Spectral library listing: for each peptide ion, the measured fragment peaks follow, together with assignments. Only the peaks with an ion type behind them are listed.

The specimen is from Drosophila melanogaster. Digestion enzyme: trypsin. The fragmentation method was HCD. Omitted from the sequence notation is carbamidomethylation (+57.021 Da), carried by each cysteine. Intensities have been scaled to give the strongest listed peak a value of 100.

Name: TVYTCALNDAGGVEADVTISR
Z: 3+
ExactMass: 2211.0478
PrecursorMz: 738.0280
data:
- [102.056, 10.28, "Imm-E"]
- [136.076, 30.79, "Imm-Y"]
- [158.093, 7.20, "y1-NH3"]
- [173.129, 100.00, "a2"]
- [175.120, 73.91, "y1"]
- [201.124, 37.37, "b2"]
- [245.128, 7.93, "y2-NH3"]
- [286.141, 7.12, "internal-GVE"]
- [364.189, 6.41, "b3"]
- [375.236, 8.76, "y3"]
- [476.287, 16.40, "y4"]
- [575.355, 25.73, "y5"]
- [690.381, 37.27, "y6"]
- [761.421, 48.80, "y7"]
- [872.461, 10.00, "y8-H2O"]
- [890.463, 96.20, "y8"]
- [1046.549, 14.05, "y10"]
- [1103.577, 29.29, "y11"]
- [1403.699, 8.16, "y14"]
Estimated probability: 99%

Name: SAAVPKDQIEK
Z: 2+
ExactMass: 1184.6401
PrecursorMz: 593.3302
data:
- [102.056, 4.09, "Imm-E"]
- [129.103, 34.74, "y1-H2O"]
- [130.087, 2.99, "y1-NH3"]
- [131.082, 13.24, "a2"]
- [143.082, 3.93, "internal-AA"]
- [143.119, 9.44, "internal-AV-CO"]
- [147.114, 12.26, "y1"]
- [159.077, 33.13, "b2"]
- [171.114, 3.80, "internal-AV"]
- [226.156, 5.47, "internal-PK"]
- [230.115, 90.92, "b3"]
- [258.146, 7.05, "y2-H2O"]
- [276.156, 2.33, "y2"]
- [301.189, 14.34, "a4"]
- [311.172, 2.06, "b4-H2O"]
- [329.184, 9.48, "b4"]
- [429.242, 6.11, "y7^2+"]
- [469.240, 3.00, "internal-PKDQ"]
- [517.300, 5.38, "y4"]
- [554.333, 2.07, "b6"]
- [582.327, 11.63, "internal-PKDQI"]
- [632.325, 10.24, "y5"]
- [711.369, 14.64, "internal-PKDQIE"]
- [760.424, 3.97, "y6"]
- [797.419, 2.43, "b8"]
- [839.466, 3.95, "y7-H2O"]
- [857.477, 100.00, "y7"]
- [910.507, 3.25, "b9"]
- [956.548, 4.08, "y8"]
- [1027.582, 6.04, "y9"]
Estimated probability: 99%